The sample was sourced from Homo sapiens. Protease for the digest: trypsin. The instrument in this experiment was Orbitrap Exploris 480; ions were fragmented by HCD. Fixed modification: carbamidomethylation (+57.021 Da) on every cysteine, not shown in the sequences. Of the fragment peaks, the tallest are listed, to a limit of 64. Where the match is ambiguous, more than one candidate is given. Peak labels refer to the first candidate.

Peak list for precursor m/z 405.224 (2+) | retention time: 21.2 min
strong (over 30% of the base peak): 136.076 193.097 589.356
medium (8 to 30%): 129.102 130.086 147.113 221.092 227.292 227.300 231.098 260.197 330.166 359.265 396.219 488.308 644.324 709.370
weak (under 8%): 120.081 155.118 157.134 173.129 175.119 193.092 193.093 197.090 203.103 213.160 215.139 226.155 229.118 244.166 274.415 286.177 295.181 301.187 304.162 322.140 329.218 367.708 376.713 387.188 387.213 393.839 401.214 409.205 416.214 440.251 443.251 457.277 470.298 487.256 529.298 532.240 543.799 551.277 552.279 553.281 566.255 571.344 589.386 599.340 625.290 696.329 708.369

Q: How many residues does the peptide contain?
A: 7 residues in total.

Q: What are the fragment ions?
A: y1 (147.113); y2 (260.197); y3 (359.265); y4 (488.308); y5 (589.356); y5 2+ (295.181); y6 2+ (376.713); b2 (221.092); b3 (322.140); y1-H2O (129.102); y1-NH3 (130.086); y4-H2O (470.298); y5-H2O (571.344); y5-H2O 2+ (286.177); y6-H2O 2+ (367.708); b5-H2O (532.240); a2 (193.097); prec-H2O 2+ (396.219); int. TE-CO (203.103); int. VL (213.160); int. EV (229.118); int. TE (231.098); int. TEV (330.166); int. TEVL (443.251); imm Y (136.076)

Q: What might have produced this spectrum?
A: GYTEVLK (prob. 0.99)

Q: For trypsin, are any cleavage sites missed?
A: Count: 0.

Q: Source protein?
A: Protein phosphatase 1 regulatory subunit 12A (PPP1R12A, O14974), residues 210 to 216.

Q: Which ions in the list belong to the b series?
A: b2 and b3.

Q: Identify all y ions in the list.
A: y1, y2, y3, y4, y5 and y6.